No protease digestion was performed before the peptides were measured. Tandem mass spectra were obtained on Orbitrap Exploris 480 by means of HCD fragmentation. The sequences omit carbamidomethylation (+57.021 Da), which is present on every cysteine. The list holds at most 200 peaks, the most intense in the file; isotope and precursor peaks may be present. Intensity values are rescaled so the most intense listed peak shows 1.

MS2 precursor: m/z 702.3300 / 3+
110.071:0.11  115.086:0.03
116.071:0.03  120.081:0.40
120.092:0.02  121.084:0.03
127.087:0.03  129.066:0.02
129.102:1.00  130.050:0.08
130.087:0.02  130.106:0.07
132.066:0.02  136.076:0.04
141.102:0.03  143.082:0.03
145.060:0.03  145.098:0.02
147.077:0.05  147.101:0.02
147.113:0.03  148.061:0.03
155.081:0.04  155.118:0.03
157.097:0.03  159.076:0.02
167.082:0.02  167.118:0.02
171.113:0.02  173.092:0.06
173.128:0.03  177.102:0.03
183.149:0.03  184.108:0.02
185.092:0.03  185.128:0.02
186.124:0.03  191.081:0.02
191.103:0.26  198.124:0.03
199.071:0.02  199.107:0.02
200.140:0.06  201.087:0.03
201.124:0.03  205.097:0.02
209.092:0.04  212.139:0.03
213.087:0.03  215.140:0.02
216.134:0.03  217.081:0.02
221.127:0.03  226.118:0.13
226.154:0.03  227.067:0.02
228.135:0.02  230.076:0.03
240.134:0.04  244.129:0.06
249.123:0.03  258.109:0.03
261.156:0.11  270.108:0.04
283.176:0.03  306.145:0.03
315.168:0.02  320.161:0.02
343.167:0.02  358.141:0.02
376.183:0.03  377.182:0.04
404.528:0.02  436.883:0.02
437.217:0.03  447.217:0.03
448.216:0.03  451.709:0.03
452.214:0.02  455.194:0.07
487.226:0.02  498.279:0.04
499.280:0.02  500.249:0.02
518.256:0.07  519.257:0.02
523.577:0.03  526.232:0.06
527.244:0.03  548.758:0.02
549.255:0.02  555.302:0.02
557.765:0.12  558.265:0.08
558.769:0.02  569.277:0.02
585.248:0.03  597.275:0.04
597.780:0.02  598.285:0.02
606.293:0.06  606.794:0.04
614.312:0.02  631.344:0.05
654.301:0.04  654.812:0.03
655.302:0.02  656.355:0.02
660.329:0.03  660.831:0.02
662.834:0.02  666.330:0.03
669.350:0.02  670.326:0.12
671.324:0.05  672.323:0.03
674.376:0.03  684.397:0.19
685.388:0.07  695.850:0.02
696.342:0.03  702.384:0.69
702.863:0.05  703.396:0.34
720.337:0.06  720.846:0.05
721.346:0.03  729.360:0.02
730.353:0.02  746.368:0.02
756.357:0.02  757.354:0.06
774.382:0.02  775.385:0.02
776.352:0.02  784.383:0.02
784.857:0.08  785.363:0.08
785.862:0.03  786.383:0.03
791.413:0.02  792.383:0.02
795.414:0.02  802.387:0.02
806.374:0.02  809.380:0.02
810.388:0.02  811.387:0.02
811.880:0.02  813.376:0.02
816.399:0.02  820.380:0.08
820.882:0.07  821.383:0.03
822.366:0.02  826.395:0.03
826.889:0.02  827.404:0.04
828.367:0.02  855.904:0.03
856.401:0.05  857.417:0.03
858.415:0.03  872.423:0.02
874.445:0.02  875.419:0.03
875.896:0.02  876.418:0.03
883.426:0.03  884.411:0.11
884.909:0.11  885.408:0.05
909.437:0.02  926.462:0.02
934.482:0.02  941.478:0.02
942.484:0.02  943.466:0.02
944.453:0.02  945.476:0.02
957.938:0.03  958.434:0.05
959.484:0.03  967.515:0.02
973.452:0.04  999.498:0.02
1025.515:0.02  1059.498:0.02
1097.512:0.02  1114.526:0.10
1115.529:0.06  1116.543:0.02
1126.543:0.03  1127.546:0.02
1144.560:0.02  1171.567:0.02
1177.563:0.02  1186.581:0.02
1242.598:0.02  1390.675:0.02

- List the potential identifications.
  - RGNVAGDSKNDPPMEAAGFTA [0.99]

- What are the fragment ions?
  120.081 -> immonium F; 121.084 -> immonium F 13C; 173.092 -> y2-H2O; 191.103 -> y2; 228.135 -> int(VAG); 306.145 -> int(GFT); 320.161 -> y3-H2O; 358.141 -> int(PME); 377.182 -> y4-H2O; 455.194 -> int(PPME); 498.279 -> b5; 499.280 -> b5 13C; 500.249 -> b10 2+; 526.232 -> int(PPMEA); 548.758 -> b11-H2O 2+; 549.255 -> b11-H2O 2+ 13C; 555.302 -> b6; 557.765 -> b11 2+; 558.265 -> b11 2+ 13C; 558.769 -> b11 2+ 13C2; 606.293 -> b12 2+; 606.794 -> b12 2+ 13C; 654.812 -> b13 2+; 670.326 -> b7; 671.324 -> b7 13C; 672.323 -> b7 13C2; 720.337 -> b14 2+; 729.360 -> a8; 757.354 -> b8; 776.352 -> b15-NH3 2+; 784.857 -> b15 2+; 785.363 -> b15 2+ 13C; 785.862 -> b15 2+ 13C2; 811.387 -> b16-H2O 2+; 820.380 -> b16 2+; 820.882 -> b16 2+ 13C; 821.383 -> b16 2+ 13C2; 855.904 -> b17 2+; 856.401 -> b17 2+ 13C; 875.896 -> b18-NH3 2+; 884.411 -> b18 2+; 884.909 -> b18 2+ 13C; 885.408 -> b18 2+ 13C2; 957.938 -> b19 2+; 958.434 -> b19 2+ 13C; 973.452 -> y10-H2O; 999.498 -> b10; 1097.512 -> b11-NH3; 1114.526 -> b11; 1115.529 -> b11 13C

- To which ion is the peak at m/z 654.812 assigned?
  The identity of the m/z 654.812 peak is b13 2+: the first 13 residues (RGNVAGDSKNDPP), charge 2+.

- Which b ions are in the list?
  b5, b6, b7, b8, b10, b11, b12, b13, b14, b15, b16, b17, b18 and b19.

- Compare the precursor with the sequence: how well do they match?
  Error +1.8 ppm vs. calculated m/z 702.3287.